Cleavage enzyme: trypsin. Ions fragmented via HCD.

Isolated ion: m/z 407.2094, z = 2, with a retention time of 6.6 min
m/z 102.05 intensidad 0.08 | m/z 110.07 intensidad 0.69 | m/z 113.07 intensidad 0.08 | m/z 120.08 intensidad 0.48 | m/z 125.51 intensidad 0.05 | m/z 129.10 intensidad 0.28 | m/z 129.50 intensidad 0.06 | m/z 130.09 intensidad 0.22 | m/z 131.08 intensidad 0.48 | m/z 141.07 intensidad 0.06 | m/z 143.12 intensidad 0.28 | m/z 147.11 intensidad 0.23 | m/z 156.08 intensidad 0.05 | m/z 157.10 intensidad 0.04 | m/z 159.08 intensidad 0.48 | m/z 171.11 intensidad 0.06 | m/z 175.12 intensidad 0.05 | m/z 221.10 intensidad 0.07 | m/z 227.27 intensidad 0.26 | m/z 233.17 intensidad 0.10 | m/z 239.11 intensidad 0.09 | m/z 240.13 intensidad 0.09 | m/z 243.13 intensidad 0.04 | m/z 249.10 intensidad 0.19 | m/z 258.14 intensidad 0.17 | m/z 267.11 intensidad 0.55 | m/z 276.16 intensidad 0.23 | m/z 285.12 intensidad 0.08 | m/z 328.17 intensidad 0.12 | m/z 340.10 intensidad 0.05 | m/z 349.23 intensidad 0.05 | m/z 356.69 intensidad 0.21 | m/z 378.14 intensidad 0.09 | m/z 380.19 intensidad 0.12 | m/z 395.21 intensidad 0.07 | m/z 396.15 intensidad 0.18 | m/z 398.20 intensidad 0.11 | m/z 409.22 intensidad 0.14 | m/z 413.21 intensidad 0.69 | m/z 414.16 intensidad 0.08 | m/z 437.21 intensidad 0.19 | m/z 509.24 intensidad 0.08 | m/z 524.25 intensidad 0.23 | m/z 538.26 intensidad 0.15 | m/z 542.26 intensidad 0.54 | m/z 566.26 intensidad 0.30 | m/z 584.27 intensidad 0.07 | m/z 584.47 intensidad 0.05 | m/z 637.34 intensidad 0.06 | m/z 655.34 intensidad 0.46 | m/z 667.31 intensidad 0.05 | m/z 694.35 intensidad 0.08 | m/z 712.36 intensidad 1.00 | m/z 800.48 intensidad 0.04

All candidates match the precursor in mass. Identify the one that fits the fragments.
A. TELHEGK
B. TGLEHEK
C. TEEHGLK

Which one? B, TGLEHEK. Matches among the b and y ions: 4 for A, 11 for B and 5 for C.

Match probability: 99%
Ions assigned:
- y1, 147.11
- y2, 276.16
- y3, 413.21
- y4, 542.26
- y5, 655.34
- y5^2, 328.17
- y6, 712.36
- y6^2, 356.69
- b2, 159.08
- b5, 538.26
- b6, 667.31
- y1-18, 129.10
- y1-17, 130.09
- y2-18, 258.14
- y3-18, 395.21
- y4-18, 524.25
- y5-18, 637.34
- y6-18, 694.35
- b2-18, 141.07
- a2, 131.08
- precursor-18^2, 398.20
- internal GL-28, 143.12
- internal GL, 171.11
- internal EH-28, 239.11
- internal LE, 243.13
- internal EH-18, 249.10
- internal EH, 267.11
- internal EHE-18, 378.14
- internal LEH, 380.19
- internal EHE, 396.15
- internal GLEH, 437.21
- internal LEHE, 509.24
- immonium E, 102.05
- immonium H, 110.07